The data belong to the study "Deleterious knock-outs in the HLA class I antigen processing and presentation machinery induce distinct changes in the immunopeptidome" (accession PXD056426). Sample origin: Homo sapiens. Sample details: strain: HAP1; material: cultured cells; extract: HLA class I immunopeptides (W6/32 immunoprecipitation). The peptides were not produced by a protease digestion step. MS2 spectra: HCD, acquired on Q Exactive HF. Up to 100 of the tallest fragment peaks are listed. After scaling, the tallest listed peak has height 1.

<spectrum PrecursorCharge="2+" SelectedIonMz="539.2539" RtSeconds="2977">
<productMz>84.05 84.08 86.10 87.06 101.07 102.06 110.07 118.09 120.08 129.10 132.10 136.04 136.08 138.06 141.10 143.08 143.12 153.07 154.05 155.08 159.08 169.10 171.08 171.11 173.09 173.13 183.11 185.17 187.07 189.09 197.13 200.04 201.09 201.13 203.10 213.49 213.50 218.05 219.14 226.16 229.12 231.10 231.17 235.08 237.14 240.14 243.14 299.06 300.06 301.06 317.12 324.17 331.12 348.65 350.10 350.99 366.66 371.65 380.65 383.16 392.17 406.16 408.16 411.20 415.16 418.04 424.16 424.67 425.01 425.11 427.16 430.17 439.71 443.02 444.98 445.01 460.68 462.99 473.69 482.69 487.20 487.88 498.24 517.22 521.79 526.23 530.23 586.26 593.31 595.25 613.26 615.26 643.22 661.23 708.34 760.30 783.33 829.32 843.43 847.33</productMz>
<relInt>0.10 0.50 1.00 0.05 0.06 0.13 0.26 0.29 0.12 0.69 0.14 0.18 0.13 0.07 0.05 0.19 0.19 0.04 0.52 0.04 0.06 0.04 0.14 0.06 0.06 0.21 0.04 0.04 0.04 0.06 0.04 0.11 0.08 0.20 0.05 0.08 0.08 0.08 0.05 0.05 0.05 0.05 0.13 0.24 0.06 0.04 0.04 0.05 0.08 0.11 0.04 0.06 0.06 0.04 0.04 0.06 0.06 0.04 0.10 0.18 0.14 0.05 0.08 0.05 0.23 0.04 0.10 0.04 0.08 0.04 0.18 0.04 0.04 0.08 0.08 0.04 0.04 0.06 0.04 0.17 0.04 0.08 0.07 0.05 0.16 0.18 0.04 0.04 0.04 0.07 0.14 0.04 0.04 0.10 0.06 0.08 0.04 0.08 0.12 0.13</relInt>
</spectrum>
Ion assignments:
118.09: y1
231.17: y2
843.43: y8
235.08: b2
350.10: b3
661.23: b6
331.12: b6(2+)
760.30: b7
380.65: b7(2+)
847.33: b8
171.08: b2-CH4SO
643.22: b6-H2O
371.65: b7-H2O(2+)
783.33: b8-CH4SO
829.32: b8-H2O
415.16: b8-H2O(2+)
324.17: internal SHV
411.20: internal SSHV
427.16: internal DSSH
86.10: immonium L/I
110.07: immonium H
Top candidate: SM[Oxidation]DSSHVSLV
Posterior probability: 99%
Modifications: oxidation on M2
Chemical formula: C43H72N12O18S
Intensity explained: 31%
Backbone bonds with an ion: 6 of 9
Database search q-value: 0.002
Source protein: Proliferating cell nuclear antigen (PCNA, P12004)
Residues: 39-48
Neutral mass: 1076.493 Da
Order not fixed by the main ion series: S1-M2, S4-H6